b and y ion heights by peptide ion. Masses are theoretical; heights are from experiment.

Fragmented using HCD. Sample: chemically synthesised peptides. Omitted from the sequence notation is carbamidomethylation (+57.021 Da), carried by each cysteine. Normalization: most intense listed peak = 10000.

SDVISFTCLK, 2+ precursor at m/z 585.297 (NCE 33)
147.1128, 4333 = y1 / 203.0663, 4065 = b2 / 260.1969, 2617 = y2 /
302.1347, 5806 = b3 / 420.2275, 2874 = y3 / 521.2752, 2227 = y4 /
668.3436, 2070 = y5 / 755.3756, 10000 = y6 / 868.4597, 5454 = y7 /
967.5281, 1115 = y8

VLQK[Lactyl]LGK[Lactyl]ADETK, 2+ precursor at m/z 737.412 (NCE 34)
147.1128, 2479 = y1 / 213.1598, 1565 = b2 / 248.1605, 2083 = y2 /
341.2183, 1909 = b3 / 377.2031, 786 = y3 / 492.2300, 1581 = y4 /
541.3344, 1998 = b4 / 563.2672, 3250 = y5 / 631.3353, 353 = y10^2+ /
763.3832, 1902 = y6 / 820.4047, 10000 = y7 / 933.4888, 8276 = y8 /
1133.6049, 4705 = y9 / 1261.6635, 1050 = y10

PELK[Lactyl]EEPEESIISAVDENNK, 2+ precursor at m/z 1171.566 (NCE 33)
147.1128, 356 = y1 / 227.1026, 10000 = b2 / 340.1867, 6553 = b3 /
718.3366, 1190 = y6 / 789.3737, 3569 = y7 / 989.4898, 8394 = y9 /
1102.5739, 1461 = y10

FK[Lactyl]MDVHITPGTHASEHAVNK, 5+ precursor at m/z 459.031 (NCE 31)
131.0815, 398 = y2^2+ / 147.1128, 6006 = y1 / 261.1557, 10000 = y2 /
284.6637, 157 = y5^2+ / 331.5018, 1021 = y9^3+ / 348.1918, 5557 = b2 /
349.1850, 526 = y6^2+ / 360.2242, 2357 = y3 / 384.1915, 219 = y11^3+ /
392.7010, 231 = y7^2+ / 415.6969, 1273 = b6^2+ / 416.5424, 1663 = y12^3+ /
428.2196, 3076 = y8^2+ / 479.2323, 909 = b3 / 496.7491, 2678 = y9^2+ /
503.2502, 354 = b13^3+ / 522.7628, 1033 = b8^2+ / 532.2609, 2437 = b14^3+ /
533.6060, 517 = y15^3+ / 547.2729, 999 = y10^2+ / 575.2751, 1348 = b15^3+ /
575.7836, 961 = y11^2+ / 604.9711, 1125 = y17^3+ / 620.9614, 750 = b16^3+ /
624.3100, 1949 = y12^2+ / 648.6512, 385 = y18^3+ / 674.8339, 837 = y13^2+ /
697.3628, 532 = y6 / 731.3759, 608 = y14^2+ / 784.3948, 1483 = y7 /
799.9053, 275 = y15^2+ / 830.3865, 317 = b6 / 855.4319, 226 = y8 /
862.4091, 372 = b15^2+ / 1044.5183, 229 = b8

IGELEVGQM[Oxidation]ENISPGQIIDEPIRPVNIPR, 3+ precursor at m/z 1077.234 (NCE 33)
171.1128, 1711 = b2 / 175.1190, 10000 = y1 / 272.1717, 2185 = y2 /
300.1554, 6157 = b3 / 595.8538, 5742 = y10^2+ / 641.3505, 2644 = b6 /
907.5178, 5601 = y16^2+ / 951.0338, 8823 = y17^2+ / 1190.7004, 3452 = y10 /
1295.1763, 5493 = y23^2+

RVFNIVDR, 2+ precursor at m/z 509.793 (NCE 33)
175.1190, 10000 = y1 / 256.1768, 335 = b2 / 290.1459, 310 = y2 /
389.2143, 309 = y3 / 502.2984, 324 = y4 / 517.2881, 1768 = b4 /
630.3722, 1659 = b5 / 729.4406, 1215 = b6 / 763.4097, 1770 = y6 /
844.4676, 5259 = b7 / 862.4781, 2683 = y7

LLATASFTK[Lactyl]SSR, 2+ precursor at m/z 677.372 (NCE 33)
175.1190, 2271 = y1 / 227.1754, 5010 = b2 / 298.2125, 1405 = b3 /
349.1830, 866 = y3 / 399.2602, 305 = b4 / 549.2991, 806 = y4 /
650.3468, 2463 = y5 / 797.4152, 2384 = y6 / 884.4472, 6987 = y7 /
955.4843, 5869 = y8 / 1005.5615, 1323 = b9 / 1056.5320, 5791 = y9 /
1127.5691, 10000 = y10 / 1240.6532, 666 = y11

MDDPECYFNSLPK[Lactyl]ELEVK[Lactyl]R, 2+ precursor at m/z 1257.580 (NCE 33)
175.1190, 3210 = y1 / 362.1017, 1274 = b3 / 375.2350, 1635 = y2 /
474.3035, 1293 = y3 / 716.4301, 2322 = y5 / 1142.6416, 10000 = y8 /
1255.7256, 1400 = y9 / 1342.7577, 2401 = y10 / 1456.8005, 2047 = y11 /
1603.8690, 1927 = y12

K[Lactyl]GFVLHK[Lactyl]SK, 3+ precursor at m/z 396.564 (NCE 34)
147.1128, 1525 = y1 / 234.1448, 2148 = y2 / 258.1448, 2871 = b2 /
286.1635, 3428 = y4^2+ / 342.7056, 1870 = y5^2+ / 392.2398, 1281 = y6^2+ /
405.2133, 7461 = b3 / 434.2609, 10000 = y3 / 465.7740, 250 = y7^2+ /
494.2847, 759 = y8^2+ / 504.2816, 854 = b4 / 571.3198, 7275 = y4 /
617.3657, 90 = b5 / 684.4039, 5669 = y5 / 754.4246, 579 = b6 /
783.4723, 2554 = y6

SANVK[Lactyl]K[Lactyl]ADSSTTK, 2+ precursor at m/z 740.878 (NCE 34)
147.1128, 780 = y1 / 159.0764, 1755 = b2 / 248.1605, 991 = y2 /
273.1194, 4895 = b3 / 349.2082, 818 = y3 / 372.1878, 2240 = b4 /
436.2402, 993 = y4 / 455.2298, 185 = y8^2+ / 523.2722, 3059 = y5 /
555.2878, 2098 = y9^2+ / 572.3038, 1040 = b5 / 604.8221, 463 = y10^2+ /
638.2991, 2681 = y6 / 661.8436, 82 = y11^2+ / 709.3363, 6997 = y7 /
772.4199, 530 = b6 / 909.4524, 9478 = y8 / 1109.5685, 10000 = y9 /
1208.6368, 2313 = y10 / 1322.6798, 772 = y11

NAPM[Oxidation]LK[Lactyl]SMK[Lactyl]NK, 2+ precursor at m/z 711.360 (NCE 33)
147.1128, 1197 = y1 / 186.0873, 1044 = b2 / 261.1557, 2339 = y2 /
283.1401, 665 = b3 / 415.7075, 162 = b7^2+ / 430.1755, 235 = b4 /
461.2718, 1731 = y3 / 496.7759, 327 = y7^2+ / 543.2595, 204 = b5 /
570.2936, 332 = y8^2+ / 592.3123, 1259 = y4 / 618.8199, 10000 = y9^2+ /
679.3444, 4900 = y5 / 879.4604, 3660 = y6 / 992.5445, 5010 = y7 /
1139.5798, 1163 = y8 / 1236.6327, 1584 = y9